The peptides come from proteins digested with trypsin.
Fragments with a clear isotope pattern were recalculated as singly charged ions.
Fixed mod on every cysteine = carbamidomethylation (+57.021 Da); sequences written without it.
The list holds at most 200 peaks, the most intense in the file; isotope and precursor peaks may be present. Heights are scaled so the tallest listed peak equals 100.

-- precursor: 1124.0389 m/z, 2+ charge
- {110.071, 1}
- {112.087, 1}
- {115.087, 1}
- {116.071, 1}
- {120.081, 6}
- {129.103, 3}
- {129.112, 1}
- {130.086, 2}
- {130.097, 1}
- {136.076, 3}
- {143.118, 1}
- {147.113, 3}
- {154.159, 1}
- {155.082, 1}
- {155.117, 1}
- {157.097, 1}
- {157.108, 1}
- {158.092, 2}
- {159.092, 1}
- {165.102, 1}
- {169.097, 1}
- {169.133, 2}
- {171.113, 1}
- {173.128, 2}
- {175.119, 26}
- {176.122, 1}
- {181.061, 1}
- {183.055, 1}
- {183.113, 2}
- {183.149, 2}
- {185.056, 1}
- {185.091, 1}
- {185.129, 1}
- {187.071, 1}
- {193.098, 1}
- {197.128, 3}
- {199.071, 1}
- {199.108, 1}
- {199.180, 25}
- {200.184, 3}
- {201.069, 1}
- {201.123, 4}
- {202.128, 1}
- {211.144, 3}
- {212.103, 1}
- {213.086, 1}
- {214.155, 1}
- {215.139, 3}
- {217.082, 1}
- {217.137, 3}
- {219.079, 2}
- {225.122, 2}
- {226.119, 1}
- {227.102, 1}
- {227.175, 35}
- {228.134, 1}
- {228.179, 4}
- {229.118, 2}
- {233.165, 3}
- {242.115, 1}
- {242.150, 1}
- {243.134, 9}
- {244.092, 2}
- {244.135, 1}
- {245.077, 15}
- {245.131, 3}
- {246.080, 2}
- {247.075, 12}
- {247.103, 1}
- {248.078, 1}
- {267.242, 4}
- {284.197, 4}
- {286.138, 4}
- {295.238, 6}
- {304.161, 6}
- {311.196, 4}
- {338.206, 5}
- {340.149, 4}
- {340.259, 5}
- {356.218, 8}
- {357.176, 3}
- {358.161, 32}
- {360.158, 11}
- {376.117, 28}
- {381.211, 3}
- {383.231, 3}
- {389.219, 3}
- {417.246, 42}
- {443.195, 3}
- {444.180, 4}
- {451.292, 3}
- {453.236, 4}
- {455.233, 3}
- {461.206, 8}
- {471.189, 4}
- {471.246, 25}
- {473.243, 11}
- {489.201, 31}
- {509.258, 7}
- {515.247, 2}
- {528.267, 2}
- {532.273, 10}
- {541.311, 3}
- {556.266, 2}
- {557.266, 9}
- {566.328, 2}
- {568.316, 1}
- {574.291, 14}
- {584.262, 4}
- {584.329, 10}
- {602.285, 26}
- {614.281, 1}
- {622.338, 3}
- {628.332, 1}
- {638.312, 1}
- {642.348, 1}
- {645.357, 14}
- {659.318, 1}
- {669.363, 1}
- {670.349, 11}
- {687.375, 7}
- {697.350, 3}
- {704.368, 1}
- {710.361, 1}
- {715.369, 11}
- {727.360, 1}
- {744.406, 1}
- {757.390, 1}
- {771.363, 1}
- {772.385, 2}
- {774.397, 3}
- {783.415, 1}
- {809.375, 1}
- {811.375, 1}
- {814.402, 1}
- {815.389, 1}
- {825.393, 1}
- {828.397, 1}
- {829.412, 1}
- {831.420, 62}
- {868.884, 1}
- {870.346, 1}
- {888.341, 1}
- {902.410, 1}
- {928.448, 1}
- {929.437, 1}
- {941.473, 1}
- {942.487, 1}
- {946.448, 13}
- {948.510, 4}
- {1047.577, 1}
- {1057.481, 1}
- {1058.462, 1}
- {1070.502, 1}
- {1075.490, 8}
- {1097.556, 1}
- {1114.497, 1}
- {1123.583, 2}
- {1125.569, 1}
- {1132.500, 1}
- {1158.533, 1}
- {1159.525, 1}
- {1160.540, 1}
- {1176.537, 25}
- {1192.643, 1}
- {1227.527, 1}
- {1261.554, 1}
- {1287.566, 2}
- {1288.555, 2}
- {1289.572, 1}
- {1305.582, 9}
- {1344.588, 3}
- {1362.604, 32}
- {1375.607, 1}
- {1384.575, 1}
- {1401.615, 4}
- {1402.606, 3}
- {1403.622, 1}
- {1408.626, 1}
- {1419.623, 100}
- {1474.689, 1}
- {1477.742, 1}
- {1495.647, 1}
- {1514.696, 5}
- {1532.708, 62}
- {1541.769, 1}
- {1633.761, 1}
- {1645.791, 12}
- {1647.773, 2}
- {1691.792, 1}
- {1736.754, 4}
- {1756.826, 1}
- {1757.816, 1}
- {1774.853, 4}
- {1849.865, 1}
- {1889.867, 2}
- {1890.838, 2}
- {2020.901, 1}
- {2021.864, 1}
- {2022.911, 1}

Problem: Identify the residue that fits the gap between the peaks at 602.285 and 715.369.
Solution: That is a gap of 113.084, so it matches leucine or isoleucine (L/I) (residue mass 113.084).

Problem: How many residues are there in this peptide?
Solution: Its length is 20 residues.

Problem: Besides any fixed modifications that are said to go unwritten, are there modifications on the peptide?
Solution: No reportable modification.

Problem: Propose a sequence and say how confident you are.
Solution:
1. LLMDEILGGETEDGELDLER: confident

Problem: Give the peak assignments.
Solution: 175.119 y1+; 304.161 y2+; 417.246 y3+; 532.273 y4+; 645.357 y5+; 774.397 y6+; 831.420 y7+; 946.448 y8+; 1075.490 y9+; 1176.537 y10+; 1305.582 y11+; 1362.604 y12+; 1419.623 y13+; 1532.708 y14+; 1645.791 y15+; 1889.867 y17+; 2020.901 y18+; 227.175 b2+; 473.243 b4+; 602.285 b5+; 715.369 b6+; 157.108 y1-H2O+; 158.092 y1-NH3+; 515.247 y4-NH3+; 628.332 y5-NH3+; 814.402 y7-NH3+; 1057.481 y9-H2O+; 1058.462 y9-NH3+; 1158.533 y10-H2O+; 1287.566 y11-H2O+; 1344.588 y12-H2O+; 1401.615 y13-H2O+; 1514.696 y14-H2O+; 1756.826 y16-H2O+; 455.233 b4-H2O+; 199.180 a2+; 574.291 a5+; 687.375 a6+; 143.118 int(LG-CO); 171.113 int(LG); 187.071 int(GE); 201.123 int(LD-CO); 215.139 int(EI-CO); 217.082 int(DE-CO); 217.137 int(LM-CO); 219.079 int(MD-CO); 225.122 int(EI-H2O); 228.134 int(LGG); 229.118 int(LD); 243.134 int(EI); 244.092 int(GGE); 245.077 int(DE); 245.131 int(LM); 247.075 int(MD); 284.197 int(ILG); 338.206 int(EIL-H2O); 340.149 int(DEI-H2O); 356.218 int(EIL); 357.176 int(LGGE); 358.161 int(DEI); 360.158 int(LMD); 376.117 int(MDE); 471.246 int(DEIL); 489.201 int(LMDE); 112.087 Imm-R-NH3; 129.112 Imm-R; 176.122 y1+ isotope; 200.184 a2+ isotope; 202.128 int(LD-CO) isotope; 228.179 b2+ isotope; 244.135 int(EI) isotope; 246.080 int(DE) isotope; 248.078 int(MD) isotope; 1757.816 y16-H2O+ isotope